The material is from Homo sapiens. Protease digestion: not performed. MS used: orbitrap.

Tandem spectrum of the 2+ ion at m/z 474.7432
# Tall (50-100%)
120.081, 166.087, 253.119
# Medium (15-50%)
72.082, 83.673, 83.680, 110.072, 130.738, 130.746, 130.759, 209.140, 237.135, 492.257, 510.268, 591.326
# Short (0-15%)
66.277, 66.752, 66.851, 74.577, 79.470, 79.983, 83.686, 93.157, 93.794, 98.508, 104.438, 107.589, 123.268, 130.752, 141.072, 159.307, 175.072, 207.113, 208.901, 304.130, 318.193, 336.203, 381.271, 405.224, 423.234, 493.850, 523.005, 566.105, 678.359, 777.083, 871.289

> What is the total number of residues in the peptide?
It has 9 residues.

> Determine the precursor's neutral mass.
From (m/z − 1.00728) × 2 we get 947.472 Da.

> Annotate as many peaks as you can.
y1 166.087
y2 253.119
b2 237.135
b3 336.203
b4 423.234
b5 510.268
b3-H2O 318.193
b4-H2O 405.224
b5-H2O 492.257
b6-H2O 591.326
b7-H2O 678.359
a2 209.140
internal SS 175.072
imm. V 72.082
imm. H 110.072
imm. F 120.081

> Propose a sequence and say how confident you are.
HVVSSVSSF (confidence 99%)